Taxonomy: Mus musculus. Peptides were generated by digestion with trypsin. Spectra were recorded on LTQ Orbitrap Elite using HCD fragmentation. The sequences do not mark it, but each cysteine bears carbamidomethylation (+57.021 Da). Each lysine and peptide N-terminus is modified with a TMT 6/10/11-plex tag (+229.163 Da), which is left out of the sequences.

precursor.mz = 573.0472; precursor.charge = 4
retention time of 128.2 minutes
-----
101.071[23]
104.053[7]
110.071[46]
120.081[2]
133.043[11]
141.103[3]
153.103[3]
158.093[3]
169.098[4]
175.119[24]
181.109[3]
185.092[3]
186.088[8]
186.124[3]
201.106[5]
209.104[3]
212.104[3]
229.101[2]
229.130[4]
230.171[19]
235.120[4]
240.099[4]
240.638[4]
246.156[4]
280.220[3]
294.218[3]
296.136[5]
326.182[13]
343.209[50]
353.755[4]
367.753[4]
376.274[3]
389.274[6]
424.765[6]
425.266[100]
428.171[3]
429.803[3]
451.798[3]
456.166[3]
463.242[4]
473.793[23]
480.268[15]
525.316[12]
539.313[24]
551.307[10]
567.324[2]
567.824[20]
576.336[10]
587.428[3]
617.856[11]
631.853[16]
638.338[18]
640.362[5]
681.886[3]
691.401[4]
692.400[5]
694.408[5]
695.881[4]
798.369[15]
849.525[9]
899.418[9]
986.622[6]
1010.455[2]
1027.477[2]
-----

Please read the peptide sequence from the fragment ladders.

Charge 4+ and m/z 573.0472 put the neutral mass of the precursor at 2288.160 Da.

Beginning at water plus a proton (19.018), read the y ions from the C-terminus:
y1 175.119: +156.101 = R
y2 246.156: +71.037 = A
y3 343.209: +97.053 = P
y4 480.268: +137.059 = H
y5 551.307: +71.039 = A
y6 638.338: +87.031 = S
y7 798.369: +160.031 = C(+57.02)
y8 899.418: +101.049 = T
y9 1027.477: +128.059 = Q
The last y ion falls 1261.69 short of MH+, which corresponds to a gap, left open

The b ladder begins at 1.007 (a proton) and is read from the N-terminus:
b1 587.428: +586.421 = K(+229.16) with the terminal +229.16
b3 849.525: +262.097 = a gap that may be D + F, or M + M (this step gives no order)

b 849.525 plus y 1027.477 differs from the neutral mass plus two protons by 413.17 = a gap, left open

That gives K[262.097][413.17]QTCSAHPAR; these steps do not settle the rest.

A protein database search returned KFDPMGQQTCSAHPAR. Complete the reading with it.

- FD: calculated 262.095, observed 262.097
- PMGQ: calculated 413.173, observed 413.17
Calculated mass 2288.156 Da; observed 2288.160 Da.

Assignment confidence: 99%
Peak identities:
175.119  y1
246.156  y2
343.209  y3
480.268  y4
240.638  y4++
551.307  y5
638.338  y6
798.369  y7
899.418  y8
1027.477  y9
587.428  b1
294.218  b1++
367.753  b2++
849.525  b3
425.266  b3++
473.793  b4++
539.313  b5++
567.824  b6++
631.853  b7++
695.881  b8++
158.093  y1-NH3
229.130  y2-NH3
326.182  y3-NH3
463.242  y4-NH3
1010.455  y9-NH3
141.103  int PA-CO
169.098  int PA
181.109  int AH-CO
186.088  int GQ
201.106  int PM-CO
209.104  int AH
229.101  int PM
235.120  int HP
296.136  int SAH
456.166  int CSAH
101.071  imm(Q)
104.053  imm(M)
110.071  imm(H)
120.081  imm(F)
133.043  imm(C(cam))
230.171  cleaved tag